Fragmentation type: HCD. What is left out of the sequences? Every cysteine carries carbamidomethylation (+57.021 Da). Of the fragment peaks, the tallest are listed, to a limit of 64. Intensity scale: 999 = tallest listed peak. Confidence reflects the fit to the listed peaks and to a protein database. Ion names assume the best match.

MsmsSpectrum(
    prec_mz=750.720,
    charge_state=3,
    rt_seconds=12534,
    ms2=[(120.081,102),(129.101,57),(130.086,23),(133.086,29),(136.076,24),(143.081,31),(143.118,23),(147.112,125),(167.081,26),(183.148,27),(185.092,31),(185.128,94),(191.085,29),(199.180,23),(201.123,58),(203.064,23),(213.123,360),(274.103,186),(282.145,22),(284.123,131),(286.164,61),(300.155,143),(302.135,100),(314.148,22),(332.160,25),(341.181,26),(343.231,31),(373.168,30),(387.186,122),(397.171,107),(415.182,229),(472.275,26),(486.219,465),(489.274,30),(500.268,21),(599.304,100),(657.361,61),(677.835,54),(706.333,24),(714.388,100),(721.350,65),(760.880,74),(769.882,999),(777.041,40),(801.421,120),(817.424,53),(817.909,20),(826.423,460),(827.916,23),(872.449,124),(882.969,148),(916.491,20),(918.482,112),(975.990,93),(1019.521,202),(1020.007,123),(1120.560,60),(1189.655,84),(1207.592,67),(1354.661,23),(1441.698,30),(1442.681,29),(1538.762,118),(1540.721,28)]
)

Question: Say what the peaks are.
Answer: 769.88: y(15)²⁺ | 486.22: b(5) | 826.42: y(16)²⁺ | 213.12: b(2) | 415.18: b(4) | 1019.52: y(10) | 274.10: int SDA | 882.97: y(17)²⁺ | 300.16: b(3) | 284.12: int VSD-H2O | 147.11: y(1) | 872.45: y(9) | 387.19: a(4) | 801.42: y(8) | 1538.76: y(15) | 918.48: y(18)²⁺ | 397.17: b(4)-H2O | 120.08: imm(F) | 599.30: b(6) | 302.14: int VSD | 714.39: y(7) | 185.13: a(2) | 975.99: y(19)²⁺ | 760.88: y(15)-H2O²⁺ | 1207.59: y(12) | 721.35: y(14)²⁺ | 657.36: y(6) | 1120.56: y(11) | 129.10: y(1)-H2O | 677.84: y(13)²⁺ | 817.42: y(16)-H2O²⁺ | 185.09: int PS | 489.27: y(4) | 373.17: int VSDA | 1441.70: y(14) | 167.08: int PS-H2O | 332.16: int PSF | 1354.66: y(13) | 130.09: y(1)-NH3 | 203.06: int SD | 282.15: b(3)-H2O | 314.15: int PSF-H2O | 817.91: y(16)-NH3²⁺

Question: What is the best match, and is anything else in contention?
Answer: (ac)-AVSDALLPSFSTFASGPAGREK (prob. 0.99)